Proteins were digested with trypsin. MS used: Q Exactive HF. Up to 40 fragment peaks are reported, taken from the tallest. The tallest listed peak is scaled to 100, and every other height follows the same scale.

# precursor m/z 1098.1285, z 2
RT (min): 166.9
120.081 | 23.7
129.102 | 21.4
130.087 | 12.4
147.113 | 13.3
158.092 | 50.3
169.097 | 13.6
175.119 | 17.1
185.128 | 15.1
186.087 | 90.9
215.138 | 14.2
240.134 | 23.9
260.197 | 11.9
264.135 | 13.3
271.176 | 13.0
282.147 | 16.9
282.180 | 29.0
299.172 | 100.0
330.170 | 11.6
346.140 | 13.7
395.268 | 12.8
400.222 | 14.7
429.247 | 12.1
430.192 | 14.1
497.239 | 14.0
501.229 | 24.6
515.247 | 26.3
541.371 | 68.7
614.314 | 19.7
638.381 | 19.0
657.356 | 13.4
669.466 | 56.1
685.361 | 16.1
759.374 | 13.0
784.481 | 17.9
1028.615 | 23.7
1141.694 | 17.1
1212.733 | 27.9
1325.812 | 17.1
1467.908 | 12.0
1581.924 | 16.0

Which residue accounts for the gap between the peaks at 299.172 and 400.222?
gap=101.050; residue=threonine (T); residue mass=101.048

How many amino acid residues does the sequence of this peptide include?
Residues: 21.

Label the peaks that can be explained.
[(147.113, "y1"), (260.197, "y2"), (541.371, "y5"), (669.466, "y6"), (784.481, "y7"), (1028.615, "y9"), (1141.694, "y10"), (1212.733, "y11"), (1325.812, "y12"), (1467.908, "y14"), (1581.924, "y15"), (186.087, "b2"), (299.172, "b3"), (400.222, "b4"), (515.247, "b5"), (614.314, "b6"), (129.102, "y1-H2O"), (130.087, "y1-NH3"), (282.147, "b3-NH3"), (497.239, "b5-H2O"), (158.092, "a2"), (271.176, "a3"), (169.097, "internal PA"), (185.128, "internal AI"), (215.138, "internal IT"), (282.180, "internal PAI"), (395.268, "internal PAII"), (430.192, "internal TDVN")]

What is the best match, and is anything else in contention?
NAITDVNAAIALMLDKPAIIK - 99%

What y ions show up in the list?
y1, y2, y5, y6, y7, y9, y10, y11, y12, y14 and y15.

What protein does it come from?
Glutaredoxin-related protein (PMI1555, B4EY69, Proteus mirabilis), residues 77 to 97.

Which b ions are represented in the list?
b2, b3, b4, b5 and b6.